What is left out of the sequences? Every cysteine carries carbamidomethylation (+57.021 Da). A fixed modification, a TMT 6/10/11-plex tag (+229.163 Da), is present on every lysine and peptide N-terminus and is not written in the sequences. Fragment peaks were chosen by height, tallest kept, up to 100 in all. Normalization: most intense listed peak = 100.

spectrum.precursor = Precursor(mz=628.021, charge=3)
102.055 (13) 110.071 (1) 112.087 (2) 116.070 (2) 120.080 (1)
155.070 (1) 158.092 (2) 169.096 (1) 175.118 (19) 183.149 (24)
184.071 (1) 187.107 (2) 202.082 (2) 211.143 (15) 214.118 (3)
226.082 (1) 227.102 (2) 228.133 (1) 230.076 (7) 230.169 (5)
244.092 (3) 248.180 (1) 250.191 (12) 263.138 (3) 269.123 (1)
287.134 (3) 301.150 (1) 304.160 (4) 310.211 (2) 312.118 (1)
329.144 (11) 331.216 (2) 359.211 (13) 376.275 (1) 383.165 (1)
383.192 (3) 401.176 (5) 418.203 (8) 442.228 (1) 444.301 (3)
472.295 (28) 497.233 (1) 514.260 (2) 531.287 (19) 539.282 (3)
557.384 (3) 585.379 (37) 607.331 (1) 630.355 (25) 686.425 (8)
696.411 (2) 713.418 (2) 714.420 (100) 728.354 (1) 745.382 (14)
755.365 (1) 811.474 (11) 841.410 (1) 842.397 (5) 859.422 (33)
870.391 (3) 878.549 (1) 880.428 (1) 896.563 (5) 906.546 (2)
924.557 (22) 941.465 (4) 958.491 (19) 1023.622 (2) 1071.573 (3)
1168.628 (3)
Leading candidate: ELLEPLVNDVLNER
Confidence: confident, 99%
Also possible: none
Chemical formula: C80[13C]4H141N20[15N]O27; Matched intensity: 92%; Bonds covered: 13 of 13; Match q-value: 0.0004; Measured neutral mass: 1881.041 Da
Ions assigned: y1 at 175.12; y2 at 304.16; y3 at 418.20; y4 at 531.29; y5 at 630.36; y6 at 745.38; y7 at 859.42; y8 at 958.49; y9 at 1071.57; y10 at 1168.63; b1 at 359.21; b2 at 472.30; b3 at 585.38; b4 at 714.42; b5 at 811.47; b6 at 924.56; b7 at 1023.62; y1-17 at 158.09; y2-17 at 287.13; y3-17 at 401.18; y4-17 at 514.26; y6-17 at 728.35; y7-18 at 841.41; y7-17 at 842.40; y8-17 at 941.47; b4-18 at 696.41; b6-18 at 906.55; a1 at 331.22; a2 at 444.30; a3 at 557.38; a4 at 686.43; a6 at 896.56; internal-PL-28 at 183.15; internal-ND-28 at 202.08; internal-PL at 211.14; internal-VN at 214.12; internal-NE-18 at 226.08; internal-EP at 227.10; internal-LN at 228.13; internal-ND at 230.08; internal-NE at 244.09; internal-PLV at 310.21; internal-VND at 329.14; internal-LVND at 442.23; internal-PLVND at 539.28; Imm-E at 102.06; Imm-R-17 at 112.09; tag ion at 230.17

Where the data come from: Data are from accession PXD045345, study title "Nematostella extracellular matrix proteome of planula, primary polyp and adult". Taxon: Nematostella vectensis. Sample conditions: material: decellularized mesoglea (extracellular matrix). For digestion, trypsin was used. Source instrument: Q Exactive.